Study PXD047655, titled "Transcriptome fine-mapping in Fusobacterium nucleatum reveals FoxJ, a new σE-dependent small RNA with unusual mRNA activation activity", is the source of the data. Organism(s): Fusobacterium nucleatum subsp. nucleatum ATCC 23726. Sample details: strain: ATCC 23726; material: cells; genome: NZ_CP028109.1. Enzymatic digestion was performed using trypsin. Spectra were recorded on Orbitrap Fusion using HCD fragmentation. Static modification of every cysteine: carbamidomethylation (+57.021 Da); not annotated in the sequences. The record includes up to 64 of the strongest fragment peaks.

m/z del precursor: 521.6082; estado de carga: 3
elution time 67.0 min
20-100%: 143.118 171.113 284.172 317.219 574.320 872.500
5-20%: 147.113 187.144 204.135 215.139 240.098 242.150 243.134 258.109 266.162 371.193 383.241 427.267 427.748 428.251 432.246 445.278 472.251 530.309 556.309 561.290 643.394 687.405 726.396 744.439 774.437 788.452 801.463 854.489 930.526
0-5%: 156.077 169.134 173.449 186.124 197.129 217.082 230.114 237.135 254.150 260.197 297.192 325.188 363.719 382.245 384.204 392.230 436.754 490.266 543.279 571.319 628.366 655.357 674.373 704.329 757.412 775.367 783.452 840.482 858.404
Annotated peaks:
- 147.113: y1
- 186.124: y2-H2O
- 204.135: y2
- 317.219: y3
- 371.193: IEQ internal
- 382.245: b4-CH4SO
- 427.267: y4-H2O
- 428.251: y4-NH3
- 445.278: y4
- 556.309: y5-H2O
- 574.320: y5
- 687.405: y6
- 704.329: b6
- 775.367: b7
- 788.452: y7
- 858.404: b8-H2O
Plausible peptides: {"GM[Oxidation]KLEEATIEQLGK": "very strong"}
Elemental formula: C66H115N17O24S
Backbone bonds with an ion: 8 of 13
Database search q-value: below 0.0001
Likely co-fragmented peptide: GIAGTIFVHK (2+), giving b2 171.113, b3 242.150, y2 284.172, y3 383.241, y4 530.309, y5 643.394, y6 744.439, y7 801.463, y8 872.500